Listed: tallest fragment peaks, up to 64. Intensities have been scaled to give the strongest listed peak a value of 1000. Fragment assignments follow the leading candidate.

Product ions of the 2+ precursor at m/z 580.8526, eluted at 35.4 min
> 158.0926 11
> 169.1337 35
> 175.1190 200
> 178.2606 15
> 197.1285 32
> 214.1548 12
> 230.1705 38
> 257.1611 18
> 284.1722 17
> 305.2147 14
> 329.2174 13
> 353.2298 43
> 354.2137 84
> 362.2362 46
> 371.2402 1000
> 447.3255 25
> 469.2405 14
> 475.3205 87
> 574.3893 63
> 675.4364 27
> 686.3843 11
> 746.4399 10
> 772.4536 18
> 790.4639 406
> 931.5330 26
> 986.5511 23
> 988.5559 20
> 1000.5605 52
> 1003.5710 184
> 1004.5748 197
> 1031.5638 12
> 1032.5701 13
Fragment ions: y1-17 = 158.0926, internal PV-28 = 169.1337, y1 = 175.1190, internal PV = 197.1285, y2-17 = 257.1611, whole tag = 305.2147, y3-18 = 353.2298, y3-17 = 354.2137, b1 = 362.2362, y3 = 371.2402, a2 = 447.3255, y4-17 = 469.2405, b2 = 475.3205, b3 = 574.3893, b4 = 675.4364, y6 = 686.3843, b5-18 = 772.4536, b5 = 790.4639
Best candidate: (tmtpro)-GIVTDPVR (prob. 0.99)
Mods: a TMTpro tag on the N-terminus; Molecular formula: C45[13C]7H90N12[15N]2O15; Calculated mass: 1159.6886 Da; Share of listed intensity explained: 77%; Bonds covered: 6 of 7; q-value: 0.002; Taxon: Mus musculus; Precursor neutral mass: 1159.691 Da; Order not shown by the fragments: P6-V7

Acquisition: The sample was sourced from Mus musculus. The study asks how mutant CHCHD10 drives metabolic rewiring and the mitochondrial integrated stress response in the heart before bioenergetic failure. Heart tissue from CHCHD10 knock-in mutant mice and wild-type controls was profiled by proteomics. Protease for the digest: trypsin. Setup: Orbitrap Fusion Lumos, HCD.